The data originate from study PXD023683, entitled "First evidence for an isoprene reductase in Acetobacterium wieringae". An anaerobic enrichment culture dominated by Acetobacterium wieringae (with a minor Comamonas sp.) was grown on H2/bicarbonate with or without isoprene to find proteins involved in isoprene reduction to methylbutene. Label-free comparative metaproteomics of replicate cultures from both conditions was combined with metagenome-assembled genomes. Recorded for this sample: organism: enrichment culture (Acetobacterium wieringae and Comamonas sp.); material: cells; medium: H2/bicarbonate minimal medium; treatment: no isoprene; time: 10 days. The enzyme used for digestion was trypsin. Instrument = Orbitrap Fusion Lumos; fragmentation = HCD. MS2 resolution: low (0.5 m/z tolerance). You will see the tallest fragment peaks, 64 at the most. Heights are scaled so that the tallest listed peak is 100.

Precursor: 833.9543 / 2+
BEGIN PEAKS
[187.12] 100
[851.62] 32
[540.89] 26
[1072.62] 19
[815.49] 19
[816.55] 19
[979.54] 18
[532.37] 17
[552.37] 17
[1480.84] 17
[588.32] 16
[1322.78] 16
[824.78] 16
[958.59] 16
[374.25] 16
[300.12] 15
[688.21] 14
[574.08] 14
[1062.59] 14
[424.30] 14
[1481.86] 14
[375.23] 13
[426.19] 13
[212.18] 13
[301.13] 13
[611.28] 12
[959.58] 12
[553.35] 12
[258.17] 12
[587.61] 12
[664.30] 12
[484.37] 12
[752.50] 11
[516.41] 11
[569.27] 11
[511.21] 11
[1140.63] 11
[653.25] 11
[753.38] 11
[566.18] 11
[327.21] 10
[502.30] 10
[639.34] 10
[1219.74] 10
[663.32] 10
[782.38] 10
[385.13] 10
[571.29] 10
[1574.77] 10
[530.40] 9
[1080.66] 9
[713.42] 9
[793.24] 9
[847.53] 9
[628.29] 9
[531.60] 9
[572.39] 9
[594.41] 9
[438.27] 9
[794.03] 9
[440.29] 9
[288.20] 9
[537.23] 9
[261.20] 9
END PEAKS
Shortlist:
  DALKPNLVQTLEGTPA, 99%
Elemental formula: C73H123N19O25
Precursor error: +0.2 ppm
Matched intensity: 32%
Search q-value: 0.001
Neutral mass: 1665.894 Da
Residues the ladder does not order: D1-L3, K4-N6, L11-E12, T14-A16
Annotation: 187.12 is y2 or b2, 288.20 is y3, 300.12 is b3, 327.21 is y4-H2O, 569.27 is y6-H2O, 611.28 is a6, 639.34 is b6, 752.50 is b7, 851.62 is b8, 979.54 is b9, 1062.59 is b10-H2O, 1080.66 is b10, 1322.78 is b12, 1480.84 is y14 or b14